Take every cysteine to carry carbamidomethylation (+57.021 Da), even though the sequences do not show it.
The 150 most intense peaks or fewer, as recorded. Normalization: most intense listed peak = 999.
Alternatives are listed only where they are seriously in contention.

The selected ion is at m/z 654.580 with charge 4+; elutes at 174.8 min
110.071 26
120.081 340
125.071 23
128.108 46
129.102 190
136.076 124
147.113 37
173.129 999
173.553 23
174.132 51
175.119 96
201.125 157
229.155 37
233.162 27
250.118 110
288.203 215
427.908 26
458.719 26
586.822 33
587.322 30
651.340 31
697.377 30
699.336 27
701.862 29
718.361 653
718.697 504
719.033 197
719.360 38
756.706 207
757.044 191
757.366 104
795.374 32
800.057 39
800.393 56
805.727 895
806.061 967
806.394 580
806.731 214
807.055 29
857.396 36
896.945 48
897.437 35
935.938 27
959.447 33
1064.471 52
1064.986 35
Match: SIFDGFRDFQTETIRQEQELR
Probability correct: 90%
Modifications: none | Taxon: Homo sapiens | Observed mass: 2614.291 Da
Peak annotations:
175.12	y1
288.20	y2
586.82	y9²⁺
651.34	y10²⁺
701.86	y11²⁺
896.95	y14²⁺
718.36	y17³⁺
756.71	y18³⁺
805.73	y19³⁺
201.13	b2
173.13	a2
120.08	imm(F)
174.13	a2 iso1
587.32	y9²⁺ iso1
718.70	y17³⁺ iso1
719.03	y17³⁺ iso2
757.04	y18³⁺ iso1
806.06	y19³⁺ iso1
806.39	y19³⁺ iso2
806.73	y19³⁺ iso3

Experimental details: Biological source: Homo sapiens. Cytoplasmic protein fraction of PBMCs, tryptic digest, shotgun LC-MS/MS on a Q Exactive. The proteins underwent trypsin digestion. The peptide ions were fragmented by HCD.